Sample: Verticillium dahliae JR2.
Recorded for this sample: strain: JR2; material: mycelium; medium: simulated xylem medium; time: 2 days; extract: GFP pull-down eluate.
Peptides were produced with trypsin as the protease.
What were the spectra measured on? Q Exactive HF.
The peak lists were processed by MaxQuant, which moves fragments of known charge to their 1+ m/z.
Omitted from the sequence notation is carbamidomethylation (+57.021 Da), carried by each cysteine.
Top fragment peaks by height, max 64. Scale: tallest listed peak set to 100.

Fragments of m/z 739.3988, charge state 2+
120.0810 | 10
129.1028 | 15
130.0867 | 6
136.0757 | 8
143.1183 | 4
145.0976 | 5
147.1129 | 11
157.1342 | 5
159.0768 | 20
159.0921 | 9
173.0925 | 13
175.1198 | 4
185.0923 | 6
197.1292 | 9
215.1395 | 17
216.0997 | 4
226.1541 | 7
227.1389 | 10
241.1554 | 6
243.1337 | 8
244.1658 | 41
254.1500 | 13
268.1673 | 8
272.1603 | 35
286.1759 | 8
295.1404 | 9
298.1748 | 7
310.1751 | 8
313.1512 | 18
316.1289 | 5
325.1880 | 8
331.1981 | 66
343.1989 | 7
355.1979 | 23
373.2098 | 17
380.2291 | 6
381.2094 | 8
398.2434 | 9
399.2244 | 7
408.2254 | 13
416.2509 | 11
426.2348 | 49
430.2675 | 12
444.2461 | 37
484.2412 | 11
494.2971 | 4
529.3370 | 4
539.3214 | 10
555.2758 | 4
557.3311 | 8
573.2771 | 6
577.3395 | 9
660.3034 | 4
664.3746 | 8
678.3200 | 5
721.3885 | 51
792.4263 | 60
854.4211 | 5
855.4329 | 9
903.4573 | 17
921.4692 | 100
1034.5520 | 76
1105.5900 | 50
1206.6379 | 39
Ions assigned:
mz,ion
147.1129,y1+ +K
244.1658,y2+ +P
331.1981,y3+ +S
430.2675,y4+ +V
577.3395,y5+ +F
721.3885,y7+ +GS
792.4263,y8+ +A
921.4692,y9+ +E
1034.5520,y10+ +I
1105.5900,y11+ +A
1206.6379,y12+ +T
159.0768,b2+ +TG
272.1603,b3+ +L
373.2098,b4+ +T
444.2461,b5+ +A
557.3311,b6+ +I
129.1028,y1-H2O+
130.0867,y1-NH3+
226.1541,y2-H2O+
227.1389,y2-NH3+
903.4573,y9-H2O+
254.1500,b3-H2O+
355.1979,b4-H2O+
426.2348,b5-H2O+
539.3214,b6-H2O+
416.2509,a5+
529.3370,a6+
145.0976,TA-CO internal
173.0925,TA internal
185.0923,SP internal
197.1292,LT-H2O internal
215.1395,LT internal
216.0997,AGS internal
243.1337,IE internal
268.1673,LTA-H2O internal
286.1759,LTA internal
343.1989,GLTA internal
120.0810,Imm-F
Best match: TGLTAIEAGSFVSPK
Estimated confidence: secure, 99%
Modified residues: none; Molecular formula: C66H108N16O22; Error: +0.4 ppm; Bond coverage: 12 of 14; Observed mass: 1476.783 Da; Residues whose order the peaks leave open: T1-G2, G9-S10